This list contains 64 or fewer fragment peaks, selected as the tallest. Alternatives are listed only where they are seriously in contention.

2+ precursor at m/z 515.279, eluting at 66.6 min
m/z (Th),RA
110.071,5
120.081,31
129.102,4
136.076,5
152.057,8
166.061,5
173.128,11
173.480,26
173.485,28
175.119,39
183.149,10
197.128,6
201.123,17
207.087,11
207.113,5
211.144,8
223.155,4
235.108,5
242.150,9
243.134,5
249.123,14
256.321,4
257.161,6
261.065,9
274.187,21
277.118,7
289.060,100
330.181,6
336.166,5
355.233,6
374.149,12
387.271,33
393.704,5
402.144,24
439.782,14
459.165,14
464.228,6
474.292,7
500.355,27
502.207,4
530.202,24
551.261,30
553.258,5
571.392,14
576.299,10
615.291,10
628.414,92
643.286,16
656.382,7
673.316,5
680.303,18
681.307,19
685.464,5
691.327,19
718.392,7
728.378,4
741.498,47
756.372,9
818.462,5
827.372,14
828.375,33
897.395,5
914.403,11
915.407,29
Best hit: C(+47.98)HLGAIIVR [90%]
Modified residues: trioxidation on C1
Monoisotopic mass: 1028.5437 Da
Matched intensity: 54%
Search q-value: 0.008
Residues whose order the peaks leave open: none
What each peak is: 175.119 is y1; 274.187 is y2; 387.271 is y3; 500.355 is y4; 571.392 is y5; 628.414 is y6; 741.498 is y7; 439.782 is y8^2; 289.060 is b2; 402.144 is b3; 459.165 is b4; 530.202 is b5; 643.286 is b6; 756.372 is b7; 257.161 is y2-17; 261.065 is a2; 374.149 is a3; 502.207 is a5; 615.291 is a6; 728.378 is a7; 242.150 is int. LGA; 355.233 is int. LGAI; 110.071 is H immonium

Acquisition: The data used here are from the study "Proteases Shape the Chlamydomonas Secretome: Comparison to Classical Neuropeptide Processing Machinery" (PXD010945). Species sampled: Chlamydomonas reinhardtii. Conditions of this sample: material: soluble secretome of mating gametes; extract: SDS-PAGE gel slice, tryptic digest. Protease for the digest: trypsin. Which instrument and fragmentation? Orbitrap Fusion and HCD.